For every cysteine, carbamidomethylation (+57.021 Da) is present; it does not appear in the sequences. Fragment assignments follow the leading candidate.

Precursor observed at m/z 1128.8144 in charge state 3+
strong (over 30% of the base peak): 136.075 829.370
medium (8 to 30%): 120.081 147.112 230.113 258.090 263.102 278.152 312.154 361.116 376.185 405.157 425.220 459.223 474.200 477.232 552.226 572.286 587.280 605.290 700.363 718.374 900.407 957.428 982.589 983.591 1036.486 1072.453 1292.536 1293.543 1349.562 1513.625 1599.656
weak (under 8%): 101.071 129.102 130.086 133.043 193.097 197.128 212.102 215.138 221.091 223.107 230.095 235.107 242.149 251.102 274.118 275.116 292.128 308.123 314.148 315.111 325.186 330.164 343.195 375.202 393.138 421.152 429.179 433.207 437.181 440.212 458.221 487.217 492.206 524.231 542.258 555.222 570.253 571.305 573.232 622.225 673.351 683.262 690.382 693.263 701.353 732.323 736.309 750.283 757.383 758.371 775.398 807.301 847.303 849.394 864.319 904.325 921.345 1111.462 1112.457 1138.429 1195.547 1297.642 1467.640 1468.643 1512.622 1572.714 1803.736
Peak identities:
y_1	147.112
y_2	278.152
y_3	425.220
y_4	572.286
y_5	732.323
y_6	829.370
y_7	900.407
y_8	957.428
y_9	1072.453
y_11	1292.536
y_12	1349.562
y_13	1512.622
y_14	1599.656
y_16	1803.736
b_2	263.102
b_3	376.185
b_4	477.232
b_5	605.290
b_6	718.374
b_7	775.398
b_10	1195.547
b_13	1467.640
y_1-H2O	129.102
y_1-NH3	130.086
y_10-H2O	1111.462
y_10-NH3	1112.457
b_4-H2O	459.223
b_5-H2O	587.280
b_6-H2O	700.363
b_6-NH3	701.353
b_7-H2O	757.383
b_7-NH3	758.371
a_2	235.107
a_6	690.382
int(YG-CO)	193.097
int(LT-H2O)	197.128
int(TQ-H2O)	212.102
int(LT)	215.138
int(YG)	221.091
int(YS-CO)	223.107
int(PC-CO)	230.095
int(TQ)	230.113
int(QL)	242.149
int(YS)	251.102
int(PC)	258.090
int(GFS-H2O)	274.118
int(GFS)	292.128
int(SYG)	308.123
int(DLT-H2O)	312.154
int(GPC)	315.111
int(LTQ-H2O)	325.186
int(DLT)	330.164
int(LTQ)	343.195
int(GYGD)	393.138
int(PCF)	405.157
int(PCY)	421.152
int(DLTQ)	458.221
int(PCFF)	552.226
int(PCYSN)	622.225
int(PCFFM)	683.262
int(PCYSNA)	693.263
imm. Q	101.071
imm. F	120.081
imm. C(cam)	133.043
imm. Y	136.075
y_11 isotope	1293.543
b_13 isotope	1468.643
y_13 isotope	1513.625
Likeliest peptide: FDLTQLGPCYSNANGFSYGYGDGAPCFFMK
Reliability: 0.99
Modified residues: only the fixed ones | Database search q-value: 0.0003 | From protein: Sodium/potassium-transporting ATPase subunit beta-1-like (LOC116291650, A0A6P8HFV6) | Measured neutral mass: 3383.421 Da

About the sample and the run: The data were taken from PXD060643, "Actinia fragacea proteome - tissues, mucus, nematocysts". Material from Actinia fragacea was analysed. Sample conditions: material: nematocysts; extract: SDT buffer protein extract, trypsin digest. Proteolytic enzyme: trypsin. Instrument | Q Exactive HF.